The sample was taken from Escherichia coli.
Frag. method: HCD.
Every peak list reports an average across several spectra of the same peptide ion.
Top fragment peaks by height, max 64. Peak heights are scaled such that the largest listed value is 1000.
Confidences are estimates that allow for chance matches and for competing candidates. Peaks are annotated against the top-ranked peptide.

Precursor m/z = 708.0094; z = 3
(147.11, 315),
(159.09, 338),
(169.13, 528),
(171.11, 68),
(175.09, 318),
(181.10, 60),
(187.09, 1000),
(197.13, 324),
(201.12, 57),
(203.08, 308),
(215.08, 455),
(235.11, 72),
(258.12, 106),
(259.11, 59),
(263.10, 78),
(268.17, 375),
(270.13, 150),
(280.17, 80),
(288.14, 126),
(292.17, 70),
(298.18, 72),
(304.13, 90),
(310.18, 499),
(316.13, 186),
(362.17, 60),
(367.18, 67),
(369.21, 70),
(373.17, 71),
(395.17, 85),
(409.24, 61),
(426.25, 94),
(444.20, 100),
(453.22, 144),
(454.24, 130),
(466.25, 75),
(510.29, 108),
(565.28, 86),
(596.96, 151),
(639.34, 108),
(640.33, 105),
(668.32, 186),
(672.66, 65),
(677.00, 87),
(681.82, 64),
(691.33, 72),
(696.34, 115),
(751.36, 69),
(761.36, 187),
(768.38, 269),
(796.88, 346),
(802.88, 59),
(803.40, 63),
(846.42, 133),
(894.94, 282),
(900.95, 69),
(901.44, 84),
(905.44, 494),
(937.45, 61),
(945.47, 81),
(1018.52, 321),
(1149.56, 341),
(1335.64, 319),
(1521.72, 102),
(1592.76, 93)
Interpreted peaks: 169.13 [internal PV-CO] | 310.18 [y2] | 905.44 [y7] | 215.08 [b2-H2O] | 268.17 [internal PVA] | 796.88 [y12++] | 1149.56 [y9] | 159.09 [imm. W] | 197.13 [internal PV] | 1018.52 [y8] | 1335.64 [y10] | 147.11 [y1] | 894.94 [y14++] | 768.38 [y6] | 761.36 [y11++] | 316.13 [b3-H2O] | 668.32 [y10++] | 596.96 [y14+++] | 453.22 [y7++] | 846.42 [y13++] | 454.24 [internal PVAW] | 510.29 [y4] | 639.34 [y5] | 258.12 [internal AW] | 640.33 [internal PVAWW] | 1521.72 [y11] | 444.20 [internal AWW] | 1592.76 [y12] | 945.47 [y15++] | 280.17 [internal TPV-H2O] | 298.18 [internal TPV] | 373.17 [internal WW] | 292.17 [y2-H2O] | 369.21 [internal TPVA] | 171.11 [internal VA] | 409.24 [y3] | 201.12 [internal TV]
Peptide: (me)-AM(ox)TPVAWWMLHEETVYK
Estimated confidence: high, 99%
Elemental formula: C99H144N22O26S2
Calculated mass: 2121.0064 Da
Matched intensity: 68%
Bonds covered: 15 of 16
Organism: Escherichia coli